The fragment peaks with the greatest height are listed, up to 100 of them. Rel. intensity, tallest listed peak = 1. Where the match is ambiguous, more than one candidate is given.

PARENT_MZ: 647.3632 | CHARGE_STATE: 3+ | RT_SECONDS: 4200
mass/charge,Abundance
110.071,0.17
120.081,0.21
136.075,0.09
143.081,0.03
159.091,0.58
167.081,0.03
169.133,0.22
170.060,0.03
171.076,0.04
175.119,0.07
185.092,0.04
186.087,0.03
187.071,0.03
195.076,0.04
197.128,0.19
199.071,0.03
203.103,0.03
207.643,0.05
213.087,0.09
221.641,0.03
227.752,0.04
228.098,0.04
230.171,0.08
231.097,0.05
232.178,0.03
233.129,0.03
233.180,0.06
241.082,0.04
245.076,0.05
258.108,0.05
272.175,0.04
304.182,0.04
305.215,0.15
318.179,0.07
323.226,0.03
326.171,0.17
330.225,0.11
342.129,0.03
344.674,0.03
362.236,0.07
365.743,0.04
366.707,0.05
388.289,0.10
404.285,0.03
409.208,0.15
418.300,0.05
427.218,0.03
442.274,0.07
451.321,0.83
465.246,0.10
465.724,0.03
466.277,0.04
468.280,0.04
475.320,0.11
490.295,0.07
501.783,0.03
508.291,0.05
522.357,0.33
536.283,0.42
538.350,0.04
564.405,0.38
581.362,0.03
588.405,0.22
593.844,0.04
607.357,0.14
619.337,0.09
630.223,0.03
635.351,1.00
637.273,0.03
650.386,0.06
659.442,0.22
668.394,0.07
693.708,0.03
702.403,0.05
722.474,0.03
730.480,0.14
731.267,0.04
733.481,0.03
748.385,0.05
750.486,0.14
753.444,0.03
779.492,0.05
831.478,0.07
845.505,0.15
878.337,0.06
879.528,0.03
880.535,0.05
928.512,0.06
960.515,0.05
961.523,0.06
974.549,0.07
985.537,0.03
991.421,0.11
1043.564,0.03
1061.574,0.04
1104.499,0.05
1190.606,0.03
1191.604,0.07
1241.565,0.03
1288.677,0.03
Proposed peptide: [TMTpro]-C[Carbamidomethyl]AVPVETEWLK[TMTpro], confident
Molecular formula: C76[13C]14H144N16[15N]4O24S; Monoisotopic mass: 1939.0734 Da; Mass error: -2.9 ppm; Explained intensity: 50%; Backbone bonds with an ion: 9 of 10; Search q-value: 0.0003; Species: Homo sapiens
Identified fragments:
- 451.321: y1
- 564.405: y2
- 750.486: y3
- 879.528: y4
- 465.246: b1
- 536.283: b2
- 635.351: b3
- 831.478: b5
- 960.515: b6
- 1061.574: b7
- 1190.606: b8
- 508.291: a2
- 607.357: a3
- 169.133: int VP-CO
- 197.128: int VP
- 203.103: int ET-CO
- 213.087: int ET-H2O
- 231.097: int ET
- 326.171: int PVE
- 427.218: int PVET
- 159.091: immonium W
- 305.215: whole tag
- 961.523: b6+i

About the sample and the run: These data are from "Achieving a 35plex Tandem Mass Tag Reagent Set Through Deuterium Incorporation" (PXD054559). The biological material was derived from Homo sapiens. Conditions of this sample: material: cells. The proteins were cleaved with trypsin. Fragmentation was done with HCD.